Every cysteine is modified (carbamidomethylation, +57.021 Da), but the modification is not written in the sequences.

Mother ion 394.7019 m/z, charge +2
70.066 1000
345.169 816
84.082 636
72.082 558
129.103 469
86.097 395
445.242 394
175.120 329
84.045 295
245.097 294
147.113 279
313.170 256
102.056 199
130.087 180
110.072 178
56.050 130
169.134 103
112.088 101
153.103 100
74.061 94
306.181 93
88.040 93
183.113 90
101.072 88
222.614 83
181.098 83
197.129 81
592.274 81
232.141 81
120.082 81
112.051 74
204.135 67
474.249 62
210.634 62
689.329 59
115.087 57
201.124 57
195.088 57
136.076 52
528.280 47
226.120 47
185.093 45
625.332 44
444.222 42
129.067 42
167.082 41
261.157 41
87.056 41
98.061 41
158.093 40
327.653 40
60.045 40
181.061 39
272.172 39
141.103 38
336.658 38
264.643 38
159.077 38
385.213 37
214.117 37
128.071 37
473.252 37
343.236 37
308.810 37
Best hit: VPM[+15.9949]PSNK - 98%
Formula: C33H57N9O11S; Calculated mass: 787.3898 Da; Bonds covered: 5 of 6; Species: Homo sapiens; Precursor neutral mass: 787.389 Da; Order taken from the database: P4-S5
Fragment ions:
70.066 1000 immonium P
345.169 816 y6++
84.082 636 immonium K-NH3
72.082 558 immonium V
129.103 469 y1-H2O
86.097 395 unassigned
445.242 394 y4
175.120 329 unassigned
84.045 295 unassigned
245.097 294 unassigned
147.113 279 y1
313.170 256 y6-CH4SO++
102.056 199 unassigned
130.087 180 y1-NH3
110.072 178 unassigned
56.050 130 unassigned
169.134 103 a2
112.088 101 unassigned
153.103 100 unassigned
74.061 94 unassigned
306.181 93 unassigned
88.040 93 unassigned
183.113 90 unassigned
101.072 88 unassigned
222.614 83 unassigned
181.098 83 unassigned
197.129 81 b2
592.274 81 y5
232.141 81 unassigned
120.082 81 unassigned
112.051 74 unassigned
204.135 67 unassigned
474.249 62 unassigned
210.634 62 unassigned
689.329 59 y6
115.087 57 unassigned
201.124 57 unassigned
195.088 57 unassigned
136.076 52 unassigned
528.280 47 y5-CH4SO
226.120 47 unassigned
185.093 45 unassigned
625.332 44 y6-CH4SO
444.222 42 unassigned
129.067 42 unassigned
167.082 41 unassigned
261.157 41 y2
87.056 41 immonium N
98.061 41 unassigned
158.093 40 unassigned
327.653 40 unassigned
60.045 40 immonium S
181.061 39 unassigned
272.172 39 unassigned
141.103 38 unassigned
336.658 38 y6-NH3++
264.643 38 unassigned
159.077 38 unassigned
385.213 37 unassigned
214.117 37 y4-H2O++
128.071 37 unassigned
473.252 37 unassigned
343.236 37 unassigned
308.810 37 unassigned

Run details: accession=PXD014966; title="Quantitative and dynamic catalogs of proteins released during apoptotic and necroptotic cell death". This sample is of Homo sapiens origin. Sample conditions: time: 7 h; method: label-free. The protease used was trypsin. These are HCD spectra.